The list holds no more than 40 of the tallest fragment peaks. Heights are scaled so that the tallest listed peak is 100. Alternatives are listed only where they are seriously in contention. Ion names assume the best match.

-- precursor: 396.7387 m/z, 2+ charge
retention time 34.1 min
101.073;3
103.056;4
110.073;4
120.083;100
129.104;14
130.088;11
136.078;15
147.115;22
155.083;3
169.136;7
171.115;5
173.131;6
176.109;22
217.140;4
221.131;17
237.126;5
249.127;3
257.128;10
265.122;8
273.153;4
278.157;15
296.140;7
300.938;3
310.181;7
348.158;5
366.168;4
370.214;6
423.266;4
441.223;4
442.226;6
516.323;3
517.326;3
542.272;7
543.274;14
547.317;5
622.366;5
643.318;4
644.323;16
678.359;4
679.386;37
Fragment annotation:
y1 +K: 147.12
y2 +Y: 310.18
y3 +L: 423.27
y5 +AQ: 622.37
y6 +G: 679.39
b2 +IG: 171.12
b4 +AQ: 370.21
y1-H2O: 129.10
y1-NH3: 130.09
internal GAQ: 257.13
Q immonium: 101.07
Y immonium: 136.08
Interpretation: IGAQLYK
Match confidence: 0.99
Close rivals: none
Molecular formula: C37H61N9O10
Calculated mass: 791.4541 Da
Precursor mass error: +11.0 ppm
Share of listed intensity explained: 33%
Observed mass: 791.463 Da

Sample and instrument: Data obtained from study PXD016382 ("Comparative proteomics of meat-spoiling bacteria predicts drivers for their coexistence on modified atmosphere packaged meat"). The sample: material: bacterial cells; medium: meat simulation medium; time: exponential growth phase. Cleaved with trypsin. Measured on Q Exactive HF-X (HCD).